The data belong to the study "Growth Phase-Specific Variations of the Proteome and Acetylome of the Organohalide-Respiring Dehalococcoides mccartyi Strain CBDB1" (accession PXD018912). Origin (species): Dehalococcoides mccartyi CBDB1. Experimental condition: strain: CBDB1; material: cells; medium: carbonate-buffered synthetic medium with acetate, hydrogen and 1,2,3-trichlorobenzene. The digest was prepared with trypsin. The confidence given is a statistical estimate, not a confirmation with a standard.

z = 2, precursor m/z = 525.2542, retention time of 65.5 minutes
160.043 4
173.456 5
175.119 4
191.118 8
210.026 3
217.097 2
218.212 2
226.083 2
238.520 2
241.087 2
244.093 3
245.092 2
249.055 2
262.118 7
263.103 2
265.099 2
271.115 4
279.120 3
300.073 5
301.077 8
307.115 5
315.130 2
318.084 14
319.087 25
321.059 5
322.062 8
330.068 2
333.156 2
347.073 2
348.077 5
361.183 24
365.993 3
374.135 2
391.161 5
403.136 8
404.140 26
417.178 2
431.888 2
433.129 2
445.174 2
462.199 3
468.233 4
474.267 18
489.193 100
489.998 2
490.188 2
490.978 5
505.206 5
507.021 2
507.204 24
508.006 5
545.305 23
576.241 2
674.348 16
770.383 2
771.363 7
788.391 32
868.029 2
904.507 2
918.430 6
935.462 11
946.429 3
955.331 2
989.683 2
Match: [Carbamyl]-AFNEALGER, 85% / other, 15%
Modified residues: carbamylation on the N-terminus | Formula: C44H68N14O16 | Monoisotopic mass: 1048.4938 Da | Precursor mass error: +0.1 ppm | Explained intensity: 35% | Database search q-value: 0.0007 | Protein's organism: Dehalococcoides mccartyi | Neutral mass: 1048.494 Da
Explained peaks:
160.043 4 ?
173.456 5 ?
175.119 4 y1+
191.118 8 ?
210.026 3 ?
217.097 2 ?
218.212 2 ?
226.083 2 ?
238.520 2 ?
241.087 2 ?
244.093 3 ?
245.092 2 ?
249.055 2 ?
262.118 7 b2+
263.103 2 ?
265.099 2 ?
271.115 4 ?
279.120 3 ?
300.073 5 ?
301.077 8 ?
307.115 5 ?
315.130 2 internal NEA
318.084 14 ?
319.087 25 ?
321.059 5 ?
322.062 8 ?
330.068 2 ?
333.156 2 ?
347.073 2 ?
348.077 5 ?
361.183 24 y3+
365.993 3 ?
374.135 2 ?
391.161 5 internal FNE
403.136 8 ?
404.140 26 ?
417.178 2 ?
431.888 2 ?
433.129 2 ?
445.174 2 ?
462.199 3 internal FNEA
468.233 4 y8++
474.267 18 y4+
489.193 100 ?
489.998 2 ?
490.188 2 ?
490.978 5 ?
505.206 5 b4+
507.021 2 ?
507.204 24 ?
508.006 5 ?
545.305 23 y5+
576.241 2 b5+
674.348 16 y6+
770.383 2 y7-H2O+
771.363 7 y7-NH3+
788.391 32 y7+
868.029 2 ?
904.507 2 ?
918.430 6 y8-NH3+
935.462 11 y8+
946.429 3 ?
955.331 2 ?
989.683 2 ?